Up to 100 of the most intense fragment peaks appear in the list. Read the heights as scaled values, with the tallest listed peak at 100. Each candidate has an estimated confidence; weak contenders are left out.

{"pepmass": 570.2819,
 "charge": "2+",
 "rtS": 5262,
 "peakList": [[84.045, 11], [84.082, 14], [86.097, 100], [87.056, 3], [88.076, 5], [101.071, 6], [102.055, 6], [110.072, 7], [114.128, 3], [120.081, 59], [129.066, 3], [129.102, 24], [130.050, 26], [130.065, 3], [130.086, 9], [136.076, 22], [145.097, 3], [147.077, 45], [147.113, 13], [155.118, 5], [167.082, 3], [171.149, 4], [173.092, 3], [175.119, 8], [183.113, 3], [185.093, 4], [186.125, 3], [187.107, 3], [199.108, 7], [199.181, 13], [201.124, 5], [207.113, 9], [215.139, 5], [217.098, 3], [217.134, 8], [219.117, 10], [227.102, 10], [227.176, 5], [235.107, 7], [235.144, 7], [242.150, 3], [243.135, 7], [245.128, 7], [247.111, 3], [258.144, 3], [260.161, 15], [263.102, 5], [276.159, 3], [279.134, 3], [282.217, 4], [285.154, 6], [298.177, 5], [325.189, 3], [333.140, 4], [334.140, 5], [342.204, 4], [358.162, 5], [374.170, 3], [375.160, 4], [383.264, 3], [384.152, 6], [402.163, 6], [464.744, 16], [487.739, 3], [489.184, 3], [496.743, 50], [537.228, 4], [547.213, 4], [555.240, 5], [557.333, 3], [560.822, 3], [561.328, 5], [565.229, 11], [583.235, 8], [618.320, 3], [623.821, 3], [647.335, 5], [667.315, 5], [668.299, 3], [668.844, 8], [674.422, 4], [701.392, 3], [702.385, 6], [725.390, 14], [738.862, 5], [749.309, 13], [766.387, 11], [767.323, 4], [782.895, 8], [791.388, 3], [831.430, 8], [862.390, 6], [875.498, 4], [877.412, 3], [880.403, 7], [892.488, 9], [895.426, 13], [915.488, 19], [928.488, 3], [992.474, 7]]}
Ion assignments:
147.113	y1
276.159	y2
667.315	y5
766.387	y6
895.426	y7
992.474	y8
496.743	y8^2
245.128	b2
374.170	b3
129.102	y1-H2O
130.086	y1-NH3
258.144	y2-H2O
702.385	y6-CH4SO
831.430	y7-CH4SO
877.412	y7-H2O
464.744	y8-CH4SO^2
487.739	y8-H2O^2
217.134	a2
84.045	imm(E-H2O)
84.082	imm(K-NH3)
86.097	imm(L/I)
102.055	imm(E)
120.081	imm(F)
Assignment: FPEVM(+15.99)MLEK
Probability: 50%
Not ruled out: FPEVMM(+15.99)LEK (40%)
Protein: Low-affinity Fe(2+) transport protein (FET4, P40988)
Precursor neutral mass: 1138.549 Da

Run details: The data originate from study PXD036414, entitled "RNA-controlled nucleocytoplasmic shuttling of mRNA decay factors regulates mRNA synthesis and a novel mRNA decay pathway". The sample originates from Saccharomyces cerevisiae. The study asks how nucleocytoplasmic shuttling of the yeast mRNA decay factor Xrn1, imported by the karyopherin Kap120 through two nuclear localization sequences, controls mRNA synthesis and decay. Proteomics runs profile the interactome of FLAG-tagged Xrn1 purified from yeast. Sample conditions: treatment: anti-FLAG pull-down (bait Xrn1-FLAG); extract: SDS-PAGE in-gel tryptic digest. Peptides were produced with trypsin as the protease. Setup: Q Exactive, HCD.